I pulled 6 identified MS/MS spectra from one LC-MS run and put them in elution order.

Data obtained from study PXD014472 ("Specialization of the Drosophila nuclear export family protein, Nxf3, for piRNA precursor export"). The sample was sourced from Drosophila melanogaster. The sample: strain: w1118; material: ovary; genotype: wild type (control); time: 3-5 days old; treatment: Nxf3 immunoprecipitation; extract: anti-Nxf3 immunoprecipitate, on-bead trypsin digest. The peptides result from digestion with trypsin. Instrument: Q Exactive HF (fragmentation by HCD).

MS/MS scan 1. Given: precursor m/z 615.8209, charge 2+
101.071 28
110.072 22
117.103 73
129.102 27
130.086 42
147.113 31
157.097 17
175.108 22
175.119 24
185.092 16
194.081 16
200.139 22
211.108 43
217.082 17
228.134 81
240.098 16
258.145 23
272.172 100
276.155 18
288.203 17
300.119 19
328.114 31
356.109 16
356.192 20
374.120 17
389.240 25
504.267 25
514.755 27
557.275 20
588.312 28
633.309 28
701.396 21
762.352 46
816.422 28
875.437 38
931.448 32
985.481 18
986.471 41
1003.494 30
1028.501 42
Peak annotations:
147.113	y1
276.155	y2
389.240	y3
504.267	y4
633.309	y5
762.352	y6
875.437	y7
1003.494	y8
228.134	b2
356.192	b3
129.102	y1-H2O
130.086	y1-NH3
258.145	y2-H2O
985.481	y8-H2O
986.471	y8-NH3
557.275	y9-H2O++
211.108	b2-NH3
200.139	a2
356.109	internal EED-H2O
374.120	internal EED
101.071	imm(Q)
Interpretation: VQQIEEDLEK
Confidence in the match: 0.90
Mass error: +10.8 ppm
Intensity explained: 53%
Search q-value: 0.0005

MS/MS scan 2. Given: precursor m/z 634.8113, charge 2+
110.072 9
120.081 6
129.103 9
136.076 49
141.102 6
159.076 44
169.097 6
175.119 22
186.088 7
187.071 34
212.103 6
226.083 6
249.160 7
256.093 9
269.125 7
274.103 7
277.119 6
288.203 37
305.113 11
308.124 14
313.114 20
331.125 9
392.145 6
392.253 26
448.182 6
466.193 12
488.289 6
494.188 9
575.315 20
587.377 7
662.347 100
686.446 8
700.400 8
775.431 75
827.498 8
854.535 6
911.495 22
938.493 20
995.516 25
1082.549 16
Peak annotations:
175.119	y1
288.203	y2
575.315	y5
662.347	y6
775.431	y7
938.493	y8
995.516	y9
1082.549	y10
187.071	b2
274.103	b3
331.125	b4
494.188	b5
256.093	b3-H2O
313.114	b4-H2O
159.076	a2
466.193	a5
308.124	internal SGY
136.076	imm(Y)
Interpretation: DASGYISSAELR
Confidence in the match: 0.99
Mass error: +2.8 ppm
Intensity explained: 73%
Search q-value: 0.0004

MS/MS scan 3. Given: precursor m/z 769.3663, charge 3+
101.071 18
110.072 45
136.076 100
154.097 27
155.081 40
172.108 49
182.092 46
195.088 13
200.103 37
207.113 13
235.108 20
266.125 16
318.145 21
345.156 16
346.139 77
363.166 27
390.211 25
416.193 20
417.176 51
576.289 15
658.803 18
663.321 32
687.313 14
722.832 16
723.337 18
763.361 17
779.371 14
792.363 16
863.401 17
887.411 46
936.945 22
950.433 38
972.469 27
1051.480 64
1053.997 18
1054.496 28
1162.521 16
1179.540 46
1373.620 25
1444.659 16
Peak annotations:
390.211	y4
576.289	y5
663.321	y6
792.363	y7
863.401	y8
950.433	y9
1051.480	y10
1179.540	y11
658.803	y12++
1373.620	y13
687.313	y13++
1444.659	y14
722.832	y14++
779.371	y15++
887.411	y17++
936.945	y18++
972.469	y19++
1053.997	y20++
200.103	b2
363.166	b3
1162.521	y11-NH3
182.092	b2-H2O
345.156	b3-H2O
346.139	b3-NH3
416.193	b4-H2O
417.176	b4-NH3
101.071	a1
172.108	a2
763.361	prec-H2O+++
195.088	internal GH
207.113	internal AY-CO
235.108	internal AY
266.125	internal HQ
110.072	imm(H)
136.076	imm(Y)
723.337	y14++ iso1
1054.496	y20++ iso1
Interpretation: QAYAVSELAGHQTSAESWGTGR
Confidence in the match: 0.99
Mass error: +2.1 ppm
Intensity explained: 93%
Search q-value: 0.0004

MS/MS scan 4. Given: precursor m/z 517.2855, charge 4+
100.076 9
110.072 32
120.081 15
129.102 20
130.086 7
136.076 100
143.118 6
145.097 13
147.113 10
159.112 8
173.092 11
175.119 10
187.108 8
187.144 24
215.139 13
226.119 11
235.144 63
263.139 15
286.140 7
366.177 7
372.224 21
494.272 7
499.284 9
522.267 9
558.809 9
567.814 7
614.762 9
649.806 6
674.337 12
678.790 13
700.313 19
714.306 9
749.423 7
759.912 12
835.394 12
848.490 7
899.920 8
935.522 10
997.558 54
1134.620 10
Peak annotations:
175.119	y1
674.337	y5
997.558	y8
499.284	y8++
1134.620	y9
567.814	y9++
759.912	y13++
263.139	b2
558.809	y9-H2O++
235.144	a2
145.097	internal AT-CO
173.092	internal AT
187.144	internal TL-CO
215.139	internal TL
286.140	internal GVE
366.177	internal EVH
110.072	imm(H)
120.081	imm(F)
136.076	imm(Y)
Interpretation: YVATLGVEVHPLIFHTNR
Confidence in the match: 0.90
Mass error: +1.0 ppm
Intensity explained: 66%
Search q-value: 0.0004

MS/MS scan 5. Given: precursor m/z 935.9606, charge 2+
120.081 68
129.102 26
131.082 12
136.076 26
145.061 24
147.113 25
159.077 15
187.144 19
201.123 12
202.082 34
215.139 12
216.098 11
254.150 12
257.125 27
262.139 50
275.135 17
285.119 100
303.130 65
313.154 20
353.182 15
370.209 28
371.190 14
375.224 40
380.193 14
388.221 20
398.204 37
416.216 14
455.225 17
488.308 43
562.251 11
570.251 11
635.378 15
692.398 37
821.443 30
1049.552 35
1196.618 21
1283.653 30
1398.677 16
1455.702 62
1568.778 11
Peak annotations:
147.113	y1
262.139	y2
375.224	y3
488.308	y4
635.378	y5
692.398	y6
821.443	y7
1049.552	y9
1196.618	y10
1283.653	y11
1398.677	y12
1455.702	y13
1568.778	y14
145.061	b2
202.082	b3
303.130	b4
416.216	b5
129.102	y1-H2O
285.119	b4-H2O
398.204	b5-H2O
455.225	b6-H2O
570.251	b7-H2O
275.135	a4
388.221	a5
131.082	internal GT-CO
159.077	internal GT
187.144	internal TL-CO
215.139	internal TL
216.098	internal GGT
120.081	imm(F)
Interpretation: SGGTLGDSFLDEGFLLDK
Confidence in the match: 0.99
Mass error: +3.8 ppm
Intensity explained: 84%
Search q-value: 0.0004

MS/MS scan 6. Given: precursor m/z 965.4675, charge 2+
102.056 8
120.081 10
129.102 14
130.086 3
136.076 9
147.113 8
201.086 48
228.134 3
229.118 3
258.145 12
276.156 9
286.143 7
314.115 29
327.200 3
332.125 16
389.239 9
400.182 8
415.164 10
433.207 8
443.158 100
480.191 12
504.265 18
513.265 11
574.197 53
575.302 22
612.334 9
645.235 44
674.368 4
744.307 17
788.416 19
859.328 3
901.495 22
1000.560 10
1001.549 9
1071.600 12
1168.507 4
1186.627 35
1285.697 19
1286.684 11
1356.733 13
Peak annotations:
147.113	y1
276.156	y2
389.239	y3
504.265	y4
575.302	y5
674.368	y6
788.416	y7
901.495	y8
1000.560	y9
1071.600	y10
1186.627	y11
1285.697	y12
1356.733	y13
314.115	b3
443.158	b4
574.197	b5
645.235	b6
744.307	b7
859.328	b8
129.102	y1-H2O
130.086	y1-NH3
258.145	y2-H2O
415.164	a4
201.086	internal AE
228.134	internal LN
229.118	internal DI
327.200	internal VLN
332.125	internal MAE
400.182	internal NVAD
102.056	imm(E)
Interpretation: (-17.03)-QMAEMAVDAVLNVADIEK
Confidence in the match: 0.99
Mass error: -1.0 ppm
Intensity explained: 87%
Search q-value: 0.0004